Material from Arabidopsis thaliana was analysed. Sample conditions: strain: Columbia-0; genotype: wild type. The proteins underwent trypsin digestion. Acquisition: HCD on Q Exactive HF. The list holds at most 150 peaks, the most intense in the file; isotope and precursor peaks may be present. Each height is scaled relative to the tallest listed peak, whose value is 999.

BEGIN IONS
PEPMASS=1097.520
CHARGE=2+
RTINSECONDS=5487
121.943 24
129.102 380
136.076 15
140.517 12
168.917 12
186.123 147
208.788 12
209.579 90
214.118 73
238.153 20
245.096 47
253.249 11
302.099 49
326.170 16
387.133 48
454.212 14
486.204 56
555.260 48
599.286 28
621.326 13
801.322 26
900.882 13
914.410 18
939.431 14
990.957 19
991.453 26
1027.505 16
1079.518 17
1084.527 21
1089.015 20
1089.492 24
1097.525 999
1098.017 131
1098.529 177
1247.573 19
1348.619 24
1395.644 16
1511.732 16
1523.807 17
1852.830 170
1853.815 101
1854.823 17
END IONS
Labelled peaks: {"454.21": "y(3) +C(cam)FK", "555.26": "y(4) +T", "801.32": "y(6) +MD", "914.41": "y(7) +L", "1027.51": "y(8) +L", "1084.53": "y(9) +G", "1247.57": "y(10) +Y", "1348.62": "y(11) +T", "1852.83": "y(15)", "990.96": "y(16)²⁺ +K", "214.12": "b(2) +NV", "129.10": "y(1)-H2O", "186.12": "a(2)", "1089.02": "p-NH3²⁺", "136.08": "imm. Y", "991.45": "y(16)²⁺ iso1"}
Best candidate: NVKPDEYTYGLLMDTC(cam)FK (prob. 90%)
Modifications: carbamidomethylation on C16 | Formula: C98H148N22O31S2 | Theoretical neutral mass: 2193.0122 Da | Intensity explained: 34% | Observed mass: 2193.025 Da